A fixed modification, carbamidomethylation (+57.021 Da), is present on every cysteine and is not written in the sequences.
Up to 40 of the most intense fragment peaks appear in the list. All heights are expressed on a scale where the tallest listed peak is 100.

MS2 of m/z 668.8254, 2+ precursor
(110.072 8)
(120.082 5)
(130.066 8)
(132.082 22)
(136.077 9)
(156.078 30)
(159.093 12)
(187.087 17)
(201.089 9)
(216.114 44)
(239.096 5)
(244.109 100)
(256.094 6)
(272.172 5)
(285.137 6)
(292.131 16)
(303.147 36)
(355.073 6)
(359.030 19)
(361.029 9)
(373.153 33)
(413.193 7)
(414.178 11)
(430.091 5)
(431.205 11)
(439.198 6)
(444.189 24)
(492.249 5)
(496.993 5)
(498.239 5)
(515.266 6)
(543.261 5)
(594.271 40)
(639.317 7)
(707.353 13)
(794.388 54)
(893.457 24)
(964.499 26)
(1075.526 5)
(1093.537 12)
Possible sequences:
1. GWEAVSIYQFH - 99%
Modified residues: none
Precursor error: +8.6 ppm
Intensity explained: 82%
Bond coverage: 9 of 10
Protein match: E3 ubiquitin-protein ligase CBL-C (CBLC, Q9ULV8)
Species: Homo sapiens
Measured neutral mass: 1335.636 Da
Residues the ladder does not order: G1-W2
What each peak is: immonium H = 110.072, immonium F = 120.082, immonium Y = 136.077, y1 = 156.078, immonium W = 159.093, int(EA) = 201.089, a2 = 216.114, b2 = 244.109, y2-H2O = 285.137, int(YQ) = 292.131, y2 = 303.147, b3 = 373.153, y3-H2O = 413.193, y3-NH3 = 414.178, y3 = 431.205, int(YQF) = 439.198, b4 = 444.189, int(SIYQ) = 492.249, a5 = 515.266, b5 = 543.261, y4 = 594.271, y5 = 707.353, y6 = 794.388, y7 = 893.457, y8 = 964.499, y9-H2O = 1075.526, y9 = 1093.537

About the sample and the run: Source organism: Homo sapiens. Fragmentation used: HCD.